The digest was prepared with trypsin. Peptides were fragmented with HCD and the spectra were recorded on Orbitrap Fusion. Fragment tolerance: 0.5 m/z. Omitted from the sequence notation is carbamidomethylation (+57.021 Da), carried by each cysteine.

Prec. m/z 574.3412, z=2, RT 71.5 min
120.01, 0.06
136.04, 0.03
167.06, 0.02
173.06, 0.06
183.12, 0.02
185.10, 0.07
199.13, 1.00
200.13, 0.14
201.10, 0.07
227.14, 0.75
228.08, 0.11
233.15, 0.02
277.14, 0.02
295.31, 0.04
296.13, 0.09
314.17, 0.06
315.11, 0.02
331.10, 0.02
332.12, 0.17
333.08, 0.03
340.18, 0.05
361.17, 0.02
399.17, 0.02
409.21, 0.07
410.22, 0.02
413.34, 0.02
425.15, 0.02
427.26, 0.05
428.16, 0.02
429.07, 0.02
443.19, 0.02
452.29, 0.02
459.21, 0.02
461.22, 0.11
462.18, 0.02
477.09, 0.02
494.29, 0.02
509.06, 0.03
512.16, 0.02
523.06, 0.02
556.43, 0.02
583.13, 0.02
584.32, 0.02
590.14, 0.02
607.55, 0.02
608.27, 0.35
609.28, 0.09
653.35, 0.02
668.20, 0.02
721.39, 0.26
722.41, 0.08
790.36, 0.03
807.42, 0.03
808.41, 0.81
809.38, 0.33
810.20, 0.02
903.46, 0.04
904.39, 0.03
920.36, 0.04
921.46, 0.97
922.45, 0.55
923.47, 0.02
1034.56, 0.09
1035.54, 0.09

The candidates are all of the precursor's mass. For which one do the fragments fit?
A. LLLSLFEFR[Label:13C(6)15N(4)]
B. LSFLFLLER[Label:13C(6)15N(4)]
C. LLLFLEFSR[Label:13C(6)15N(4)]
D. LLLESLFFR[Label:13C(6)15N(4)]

Candidate A, LLLSLFEFR[Label:13C(6)15N(4)]. b and y ions matched in the spectrum: 12 for A, 8 for B, 8 for C and 9 for D.

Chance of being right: 0.99
Ions assigned: 120.01: imm. F, 167.06: y1-H2O, 185.10: y1, 199.13: a2, 227.14: b2, 296.13: y4-H2O(2+) or y4-NH3(2+), 314.17: y2-H2O, 332.12: y2, 340.18: b3, 409.21: b4-H2O, 410.22: b4-H2O+i, 427.26: b4, 428.16: b4+i, 461.22: y3, 462.18: y3+i, 608.27: y4, 609.28: y4+i, 721.39: y5, 722.41: y5+i, 790.36: y6-H2O, 808.41: y6, 809.38: y6+i, 903.46: y7-H2O, 921.46: y7, 922.45: y7+i, 1034.56: y8